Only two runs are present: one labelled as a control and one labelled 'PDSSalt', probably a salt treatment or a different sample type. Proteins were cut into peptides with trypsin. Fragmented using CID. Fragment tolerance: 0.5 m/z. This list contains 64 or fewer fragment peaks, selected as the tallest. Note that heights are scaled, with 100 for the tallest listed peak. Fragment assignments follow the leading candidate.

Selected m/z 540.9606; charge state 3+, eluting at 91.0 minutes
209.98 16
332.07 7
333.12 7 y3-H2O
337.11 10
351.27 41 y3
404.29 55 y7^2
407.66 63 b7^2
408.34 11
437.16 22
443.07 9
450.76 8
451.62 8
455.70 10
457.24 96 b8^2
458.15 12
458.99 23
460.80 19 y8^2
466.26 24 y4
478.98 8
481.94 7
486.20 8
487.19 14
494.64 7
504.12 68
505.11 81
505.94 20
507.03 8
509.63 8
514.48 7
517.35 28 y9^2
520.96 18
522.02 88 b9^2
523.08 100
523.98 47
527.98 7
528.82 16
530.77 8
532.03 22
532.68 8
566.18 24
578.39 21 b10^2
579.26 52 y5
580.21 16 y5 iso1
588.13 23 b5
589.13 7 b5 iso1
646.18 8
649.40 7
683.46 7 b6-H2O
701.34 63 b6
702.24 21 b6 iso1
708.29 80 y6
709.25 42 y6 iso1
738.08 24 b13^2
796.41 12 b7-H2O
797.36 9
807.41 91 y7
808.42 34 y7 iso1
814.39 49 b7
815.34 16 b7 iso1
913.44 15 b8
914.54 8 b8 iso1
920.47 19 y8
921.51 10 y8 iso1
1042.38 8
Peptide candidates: {"MTLNQLLVELDGFK": "99%"}
Modified residues: none; Molecular formula: C73H121N17O22S; Explained intensity: 61%; Backbone bonds with an ion: 8 of 13; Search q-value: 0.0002; Measured neutral mass: 1619.860 Da; Order not shown by the fragments: M1-Q5, G12-F13